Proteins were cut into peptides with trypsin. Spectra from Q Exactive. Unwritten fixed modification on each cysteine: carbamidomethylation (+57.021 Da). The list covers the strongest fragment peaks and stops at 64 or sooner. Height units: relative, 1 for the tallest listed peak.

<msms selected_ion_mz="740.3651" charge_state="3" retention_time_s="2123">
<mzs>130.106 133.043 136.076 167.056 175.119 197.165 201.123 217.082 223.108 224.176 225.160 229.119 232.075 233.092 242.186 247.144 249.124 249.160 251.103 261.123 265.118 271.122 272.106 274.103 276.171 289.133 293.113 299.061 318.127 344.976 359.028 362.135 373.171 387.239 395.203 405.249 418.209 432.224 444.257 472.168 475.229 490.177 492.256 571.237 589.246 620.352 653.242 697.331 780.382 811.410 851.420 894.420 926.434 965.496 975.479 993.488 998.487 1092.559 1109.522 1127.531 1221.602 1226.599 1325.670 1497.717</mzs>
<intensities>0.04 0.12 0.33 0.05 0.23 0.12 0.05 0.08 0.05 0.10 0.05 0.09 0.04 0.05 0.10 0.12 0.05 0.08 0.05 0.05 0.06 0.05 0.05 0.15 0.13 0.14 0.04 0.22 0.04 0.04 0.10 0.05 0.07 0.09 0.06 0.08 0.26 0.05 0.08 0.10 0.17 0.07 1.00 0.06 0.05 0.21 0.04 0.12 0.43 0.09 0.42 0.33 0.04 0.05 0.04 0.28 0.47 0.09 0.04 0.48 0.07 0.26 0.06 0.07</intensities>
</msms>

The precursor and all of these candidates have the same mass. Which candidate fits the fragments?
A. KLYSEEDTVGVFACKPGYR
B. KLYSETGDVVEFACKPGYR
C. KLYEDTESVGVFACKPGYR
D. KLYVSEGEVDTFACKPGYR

Answer: B

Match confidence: 99%
Matched peaks:
- 133.043: Imm-C(cam)
- 136.076: Imm-Y
- 175.119: y1
- 201.123: int(VE-28)
- 217.082: int(SE)
- 223.108: int(YS-28)
- 224.176: b2-18
- 225.160: b2-17
- 229.119: int(VE)
- 232.075: int(AC)
- 233.092: int(YS-18)
- 242.186: b2
- 251.103: int(YS)
- 274.103: int(TGD)
- 289.133: int(CK)
- 318.127: int(SET)
- 373.171: int(TGDV)
- 387.239: b3-18
- 395.203: y3
- 405.249: b3
- 475.229: y4-17
- 492.256: y4
- 620.352: y5
- 780.382: y6
- 851.420: y7
- 894.420: b8
- 965.496: a9
- 975.479: b9-18
- 993.488: b9
- 998.487: y8
- 1092.559: b10
- 1109.522: y9-18
- 1127.531: y9
- 1221.602: b11
- 1226.599: y10
- 1325.670: y11
- 1497.717: y13